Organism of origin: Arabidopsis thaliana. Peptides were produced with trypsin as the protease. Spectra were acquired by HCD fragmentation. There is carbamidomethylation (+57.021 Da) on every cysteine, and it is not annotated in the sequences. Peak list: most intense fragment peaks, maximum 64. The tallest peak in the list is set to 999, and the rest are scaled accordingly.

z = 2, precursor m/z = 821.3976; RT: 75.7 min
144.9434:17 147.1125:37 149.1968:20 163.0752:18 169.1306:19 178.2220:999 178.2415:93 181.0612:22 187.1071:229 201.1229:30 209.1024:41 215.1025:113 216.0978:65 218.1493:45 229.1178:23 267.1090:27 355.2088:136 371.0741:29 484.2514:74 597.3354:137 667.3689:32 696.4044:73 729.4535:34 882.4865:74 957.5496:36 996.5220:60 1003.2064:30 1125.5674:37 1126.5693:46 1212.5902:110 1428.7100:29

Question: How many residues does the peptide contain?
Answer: The peptide is 14 residues long.

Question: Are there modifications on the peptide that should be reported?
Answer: Negative.

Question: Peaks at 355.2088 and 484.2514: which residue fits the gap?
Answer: The spacing comes out at 129.0426. That corresponds to glutamate (E), residue mass 129.0426.

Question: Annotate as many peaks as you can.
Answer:
147.1125	y1
187.1071	a2
201.1229	y2-NH3
209.1024	HA internal
215.1025	b2
216.0978	SQ internal
218.1493	y2
267.1090	EH internal
355.2088	y3
484.2514	y4
597.3354	y5
696.4044	y6
882.4865	y7
996.5220	y8
1125.5674	y9
1126.5693	y9 iso1
1212.5902	y10

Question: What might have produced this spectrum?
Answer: DVSQSENWVLEHAK - 0.99

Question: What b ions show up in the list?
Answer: b2.

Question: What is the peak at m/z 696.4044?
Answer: m/z: 696.4044 | Ion: y6 | Description: the last 6 residues (VLEHAK), charge 1+

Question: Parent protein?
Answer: Agamous-like MADS-box protein AGL8 (AGL8, Q38876), residues 84 to 97; it is shared, with other genes numbering 2.